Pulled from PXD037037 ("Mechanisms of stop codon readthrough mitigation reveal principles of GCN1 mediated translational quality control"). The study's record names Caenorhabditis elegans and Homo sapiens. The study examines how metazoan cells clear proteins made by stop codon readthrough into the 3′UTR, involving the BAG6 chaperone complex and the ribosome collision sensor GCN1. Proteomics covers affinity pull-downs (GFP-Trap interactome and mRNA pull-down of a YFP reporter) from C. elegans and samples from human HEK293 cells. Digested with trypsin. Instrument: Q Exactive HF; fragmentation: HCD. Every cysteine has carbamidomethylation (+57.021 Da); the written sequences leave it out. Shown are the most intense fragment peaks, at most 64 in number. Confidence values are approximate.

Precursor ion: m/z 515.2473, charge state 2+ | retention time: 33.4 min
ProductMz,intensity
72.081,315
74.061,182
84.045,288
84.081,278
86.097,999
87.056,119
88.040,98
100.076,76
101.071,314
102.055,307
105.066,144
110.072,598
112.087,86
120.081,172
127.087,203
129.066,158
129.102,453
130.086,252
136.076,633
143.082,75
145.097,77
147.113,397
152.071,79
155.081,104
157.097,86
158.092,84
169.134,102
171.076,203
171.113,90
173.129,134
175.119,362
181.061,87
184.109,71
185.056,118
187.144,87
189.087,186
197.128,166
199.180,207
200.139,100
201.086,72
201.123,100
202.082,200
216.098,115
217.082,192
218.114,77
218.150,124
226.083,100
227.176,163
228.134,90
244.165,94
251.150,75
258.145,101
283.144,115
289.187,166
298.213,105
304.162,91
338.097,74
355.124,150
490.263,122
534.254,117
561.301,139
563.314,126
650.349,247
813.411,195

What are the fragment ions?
{"175.12": "y1", "563.31": "y5", "650.35": "y6", "813.41": "y7", "217.08": "b2", "158.09": "y1-NH3", "74.06": "a1", "189.09": "a2", "86.10": "immonium L/I", "88.04": "immonium D", "112.09": "immonium R-NH3", "136.08": "immonium Y"}

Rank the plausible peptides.
TDYSSTSIR 0.99